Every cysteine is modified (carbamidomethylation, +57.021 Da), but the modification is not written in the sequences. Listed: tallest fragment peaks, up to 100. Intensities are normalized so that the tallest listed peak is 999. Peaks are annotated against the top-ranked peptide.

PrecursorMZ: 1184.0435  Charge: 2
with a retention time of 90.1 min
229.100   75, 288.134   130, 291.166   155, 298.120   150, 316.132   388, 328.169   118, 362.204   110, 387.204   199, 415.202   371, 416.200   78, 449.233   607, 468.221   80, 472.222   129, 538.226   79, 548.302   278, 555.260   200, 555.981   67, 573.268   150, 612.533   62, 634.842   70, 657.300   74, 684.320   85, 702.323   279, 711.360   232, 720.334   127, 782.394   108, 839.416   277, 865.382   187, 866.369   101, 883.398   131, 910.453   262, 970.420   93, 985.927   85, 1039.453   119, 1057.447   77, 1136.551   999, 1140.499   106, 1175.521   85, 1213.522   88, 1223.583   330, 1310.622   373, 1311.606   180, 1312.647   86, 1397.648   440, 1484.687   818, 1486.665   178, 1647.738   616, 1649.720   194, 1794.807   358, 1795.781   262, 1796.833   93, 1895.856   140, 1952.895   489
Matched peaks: internal PM (229.10) | a3 (288.13) | y3 (291.17) | b3-H2O (298.12) | b3 (316.13) | internal PMV (328.17) | y4 (362.20) | a4 (387.20) | b4 (415.20) | y5 (449.23) | b5 (472.22) | y6 (548.30) | b6-H2O (555.26) | b6 (573.27) | b7-H2O (702.32) | y7 (711.36) | b7 (720.33) | y8 (782.39) | y9 (839.42) | b8-H2O (865.38) | b8 (883.40) | y10 (910.45) | b9 (970.42) | b10-H2O (1039.45) | b10 (1057.45) | y12 (1136.55) | prec-NH3++ (1175.52) | b12-H2O (1213.52) | y13 (1223.58) | y14 (1310.62) | y15 (1397.65) | y16 (1484.69) | y17 (1647.74) | y18 (1794.81) | y19 (1895.86) | y20 (1952.90)
Candidate sequences:
1. SPMVGTFYSSSSPEAGAYVSAGSK | firm, 99%
PTMs: none | Molecular formula: C103H155N25O37S | Precursor mass error: -0.5 ppm | Share of listed intensity explained: 84% | Bonds covered: 18 of 23 | Source protein: Biotin carboxyl carrier protein of acetyl-CoA carboxylase (BATR1942_10490, A0ABM5LYV8) | Residues: 84-107 | Species: Bacillus atrophaeus | Observed mass: 2366.072 Da | Order not shown by the fragments: S1-M3, P13-E14, G22-K24

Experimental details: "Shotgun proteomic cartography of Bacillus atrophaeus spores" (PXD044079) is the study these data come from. Material from Bacillus atrophaeus ATCC 9372 was analysed. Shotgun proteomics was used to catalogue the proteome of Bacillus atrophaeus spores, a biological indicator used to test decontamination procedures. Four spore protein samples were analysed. The sample: strain: ATCC 9372; material: spores; extract: SDS-PAGE single band, trypsin digest. Protease for the digest: trypsin. These spectra were measured on Q Exactive HF.